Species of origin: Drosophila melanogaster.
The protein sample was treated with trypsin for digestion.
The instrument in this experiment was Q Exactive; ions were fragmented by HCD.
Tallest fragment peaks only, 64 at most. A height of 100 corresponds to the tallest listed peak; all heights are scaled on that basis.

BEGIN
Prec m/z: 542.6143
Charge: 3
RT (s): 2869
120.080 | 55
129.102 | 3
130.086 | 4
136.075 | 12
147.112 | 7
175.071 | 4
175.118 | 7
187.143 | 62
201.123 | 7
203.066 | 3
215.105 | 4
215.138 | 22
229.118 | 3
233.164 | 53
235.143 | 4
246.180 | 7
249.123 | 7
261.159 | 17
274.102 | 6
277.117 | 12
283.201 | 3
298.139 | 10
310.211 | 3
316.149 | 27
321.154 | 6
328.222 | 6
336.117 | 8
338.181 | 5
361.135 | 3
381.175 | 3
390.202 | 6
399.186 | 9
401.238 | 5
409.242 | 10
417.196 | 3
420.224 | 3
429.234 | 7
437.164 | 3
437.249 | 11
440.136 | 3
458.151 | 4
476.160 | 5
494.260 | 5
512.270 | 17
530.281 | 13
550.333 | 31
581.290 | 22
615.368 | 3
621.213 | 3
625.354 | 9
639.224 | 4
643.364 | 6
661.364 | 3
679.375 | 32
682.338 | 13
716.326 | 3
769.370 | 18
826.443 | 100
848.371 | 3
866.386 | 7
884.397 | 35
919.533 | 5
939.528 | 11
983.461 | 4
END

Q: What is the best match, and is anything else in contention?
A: TILSDLVDSTGDYVK
Probability: 99%
Alternative assignments: none

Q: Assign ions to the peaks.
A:
y1	147.112
y2	246.180
y3	409.242
y5	581.290
y6	682.338
y7	769.370
y8	884.397
y9	983.461
b2	215.138
b3	328.222
b5	530.281
b6	643.364
y1-H2O	129.102
y1-NH3	130.086
y8-H2O	866.386
b3-H2O	310.211
b5-H2O	512.270
b6-H2O	625.354
a2	187.143
a6	615.368
internal TGD	274.102
internal LSD-H2O	298.139
internal LSD	316.149
internal GDY	336.117
internal DSTG	361.135
internal ILSD	429.234
internal TGDY	437.164
immonium Y	136.075

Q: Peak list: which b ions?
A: b2, b3, b5 and b6.

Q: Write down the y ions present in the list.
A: y1, y2, y3, y5, y6, y7, y8 and y9.

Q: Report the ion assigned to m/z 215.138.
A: What appears at m/z 215.138 is b2, namely the first 2 residues (TI), charge 1+.